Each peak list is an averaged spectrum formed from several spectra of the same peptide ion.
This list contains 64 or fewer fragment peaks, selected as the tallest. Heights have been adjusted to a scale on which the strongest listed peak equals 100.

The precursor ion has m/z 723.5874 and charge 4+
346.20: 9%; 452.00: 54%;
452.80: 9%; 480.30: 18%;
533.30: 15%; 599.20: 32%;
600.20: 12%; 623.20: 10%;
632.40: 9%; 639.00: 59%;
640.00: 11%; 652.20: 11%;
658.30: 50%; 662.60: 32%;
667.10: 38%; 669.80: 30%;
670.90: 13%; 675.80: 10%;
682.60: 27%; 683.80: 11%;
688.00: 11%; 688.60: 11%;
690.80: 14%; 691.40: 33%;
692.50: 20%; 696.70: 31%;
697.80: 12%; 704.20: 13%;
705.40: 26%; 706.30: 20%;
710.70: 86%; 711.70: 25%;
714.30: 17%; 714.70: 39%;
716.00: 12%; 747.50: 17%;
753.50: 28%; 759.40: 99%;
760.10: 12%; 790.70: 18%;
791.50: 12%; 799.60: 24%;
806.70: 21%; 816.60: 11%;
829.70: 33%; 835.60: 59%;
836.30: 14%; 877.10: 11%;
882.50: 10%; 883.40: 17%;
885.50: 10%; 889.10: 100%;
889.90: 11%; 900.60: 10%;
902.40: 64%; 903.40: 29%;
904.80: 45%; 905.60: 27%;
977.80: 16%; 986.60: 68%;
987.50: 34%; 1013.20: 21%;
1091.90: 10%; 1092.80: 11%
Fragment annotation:
  480.30 y4+
  691.40 y6+ +PN
  346.20 y6++
  902.40 y8+ +PN
  452.00 y8++
  639.00 y11++ +PNY
  806.70 y14++ +FTS
  1013.20 y19++
  759.40 y21+++ +LH
  816.60 y23+++ +GD
  835.60 y24+++ +G
  889.10 y25+++ +C[Carbamidomethyl]
  714.70 b14++
  599.20 b6-H2O+
  986.60 b19-H2O++
  885.50 y16++ or y8-NH3+
  600.20 b6-H2O+ isotope
  903.40 y8+ isotope
Suggested sequence: QVC[Carbamidomethyl]GGDLHGPTGTFTSPNYPNPNPHAR
Est. probability: 99%
Alternative assignments: none close
Modified residues: carbamidomethylation on C3 | Cleavages seen: 11 of 26 | Source protein: Cubilin (Cubn, O70244) | Location: 2450-2476 | Species: Rattus norvegicus

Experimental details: The sample under study is from Rattus norvegicus. Fragmentation | CID. Fragment tolerance: 0.5 m/z.